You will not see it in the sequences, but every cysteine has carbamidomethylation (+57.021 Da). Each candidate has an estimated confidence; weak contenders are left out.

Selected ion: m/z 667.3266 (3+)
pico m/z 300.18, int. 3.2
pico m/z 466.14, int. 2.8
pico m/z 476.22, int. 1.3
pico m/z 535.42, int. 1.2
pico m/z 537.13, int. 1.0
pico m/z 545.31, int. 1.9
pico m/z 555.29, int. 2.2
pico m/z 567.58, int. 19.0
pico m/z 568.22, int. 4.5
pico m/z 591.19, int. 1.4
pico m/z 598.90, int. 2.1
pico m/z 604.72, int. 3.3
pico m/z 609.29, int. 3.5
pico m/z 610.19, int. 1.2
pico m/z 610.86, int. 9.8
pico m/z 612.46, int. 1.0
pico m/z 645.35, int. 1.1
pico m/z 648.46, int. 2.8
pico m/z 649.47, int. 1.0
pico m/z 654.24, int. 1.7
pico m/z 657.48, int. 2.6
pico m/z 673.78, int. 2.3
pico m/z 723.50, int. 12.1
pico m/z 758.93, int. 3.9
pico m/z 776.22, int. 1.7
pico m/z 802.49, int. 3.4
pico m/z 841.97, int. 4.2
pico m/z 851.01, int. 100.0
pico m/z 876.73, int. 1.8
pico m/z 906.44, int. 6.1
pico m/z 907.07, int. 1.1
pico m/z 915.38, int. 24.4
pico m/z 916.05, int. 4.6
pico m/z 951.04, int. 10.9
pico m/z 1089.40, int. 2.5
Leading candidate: VAEPSAVEKPSENADVETK (prob. 0.99)
Modified residues: none | Molecular formula: C84H138N22O34 | Calculated mass: 1998.9746 Da | Error: -8.3 ppm | Bond coverage: 9 of 18 | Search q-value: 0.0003 | Residues the ladder does not order: P10-K19
Fragment ions: y16++ 851.01 | y17++ 915.38 | y16+++ 567.58 | y13++ 723.50 | y18++ 951.04 | y17+++ 610.86 | y17-H2O++ 906.44 | y16-H2O++ 841.97 | y14++ 758.93 | y11++ 609.29 | y15++ 802.49 | b3 300.18 | b5-H2O 466.14 | y10 1089.40 | y12++ 673.78 | b6 555.29

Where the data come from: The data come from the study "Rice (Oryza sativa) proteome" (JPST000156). The material is from Oryza sativa. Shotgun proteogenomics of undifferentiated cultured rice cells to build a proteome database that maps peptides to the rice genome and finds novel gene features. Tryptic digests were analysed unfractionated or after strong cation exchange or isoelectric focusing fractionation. Experimental condition: material: undifferentiated cultured cells; extract: tryptic digest; fraction: IEF fraction 1. enzyme=trypsin. Instrument = LTQ Orbitrap. The fragment scans are low resolution (about ±0.5 m/z).